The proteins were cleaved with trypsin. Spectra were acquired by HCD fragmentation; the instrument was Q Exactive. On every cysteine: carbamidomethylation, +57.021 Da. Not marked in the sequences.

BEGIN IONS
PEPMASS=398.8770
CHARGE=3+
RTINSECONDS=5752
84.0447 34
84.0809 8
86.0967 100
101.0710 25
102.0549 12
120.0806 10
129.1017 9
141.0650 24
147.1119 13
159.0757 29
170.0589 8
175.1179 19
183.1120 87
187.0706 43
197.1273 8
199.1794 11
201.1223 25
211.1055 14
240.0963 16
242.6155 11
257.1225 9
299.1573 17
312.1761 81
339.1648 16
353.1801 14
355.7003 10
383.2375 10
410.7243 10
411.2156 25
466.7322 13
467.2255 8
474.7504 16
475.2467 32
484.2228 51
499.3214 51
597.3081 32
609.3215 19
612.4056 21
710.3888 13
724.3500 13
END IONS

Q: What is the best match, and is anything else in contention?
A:
* EVQQLLGDHR (confidence 0.99)

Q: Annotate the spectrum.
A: 84.04 is imm. E-H2O, 86.10 is imm. L/I, 101.07 is imm. Q, 102.05 is a1, 175.12 is y1, 201.12 is a2, 211.11 is b2-H2O, 242.62 is y4 2+, 257.12 is QQ internal, 299.16 is y5 2+, 312.18 is y2, 339.16 is b3-H2O, 355.70 is y6 2+, 410.72 is y7-H2O 2+, 411.22 is y7-NH3 2+, 467.23 is b4-H2O, 474.75 is y8-H2O 2+, 475.25 is y8-NH3 2+, 484.22 is y4, 597.31 is y5, 710.39 is y6

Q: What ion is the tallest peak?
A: m/z 86.0967 represents imm. L/I, namely the immonium ion of leucine or isoleucine.

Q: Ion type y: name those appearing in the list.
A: y1, y2, y4, y5 and y6.